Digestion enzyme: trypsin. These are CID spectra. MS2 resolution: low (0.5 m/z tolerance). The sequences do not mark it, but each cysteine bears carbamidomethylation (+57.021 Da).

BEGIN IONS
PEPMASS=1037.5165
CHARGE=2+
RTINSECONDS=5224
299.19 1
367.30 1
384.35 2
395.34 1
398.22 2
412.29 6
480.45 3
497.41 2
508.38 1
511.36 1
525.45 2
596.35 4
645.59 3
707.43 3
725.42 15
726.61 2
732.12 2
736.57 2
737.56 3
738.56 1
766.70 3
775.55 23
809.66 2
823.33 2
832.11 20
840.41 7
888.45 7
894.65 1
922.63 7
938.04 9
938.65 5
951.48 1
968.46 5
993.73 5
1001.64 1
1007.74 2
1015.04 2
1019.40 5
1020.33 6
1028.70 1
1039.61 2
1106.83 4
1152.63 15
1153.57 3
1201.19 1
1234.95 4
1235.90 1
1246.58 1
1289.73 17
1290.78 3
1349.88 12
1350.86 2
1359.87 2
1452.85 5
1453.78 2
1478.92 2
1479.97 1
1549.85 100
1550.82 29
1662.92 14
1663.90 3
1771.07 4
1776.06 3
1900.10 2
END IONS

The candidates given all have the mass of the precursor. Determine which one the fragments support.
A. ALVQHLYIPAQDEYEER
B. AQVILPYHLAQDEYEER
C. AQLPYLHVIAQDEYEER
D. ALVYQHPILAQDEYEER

Answer: B (AQVILPYHLAQDEYEER). In terms of matched b and y ions, the counts are 16 for A, 27 for B, 16 for C and 15 for D.

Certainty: 99%
Assignments:
- y4, 596.35
- y5, 725.42
- y6, 840.41
- y7, 968.46
- y8, 1039.61
- y9, 1152.63
- y10, 1289.73
- y10 2+, 645.59
- y11, 1452.85
- y12, 1549.85
- y12 2+, 775.55
- y13, 1662.92
- y13 2+, 832.11
- y14, 1776.06
- y15 2+, 938.04
- b4, 412.29
- b5, 525.45
- b8, 922.63
- b10, 1106.83
- b11, 1234.95
- b12, 1349.88
- b13, 1478.92
- b15, 1771.07
- b16, 1900.10
- y5-H2O, 707.43
- b4-NH3, 395.34
- a9, 1007.74
- y5 isotope, 726.61
- y9 isotope, 1153.57
- b11 isotope, 1235.90
- y10 isotope, 1290.78
- b12 isotope, 1350.86
- y11 isotope, 1453.78
- b13 isotope, 1479.97
- y12 isotope, 1550.82
- y13 isotope, 1663.90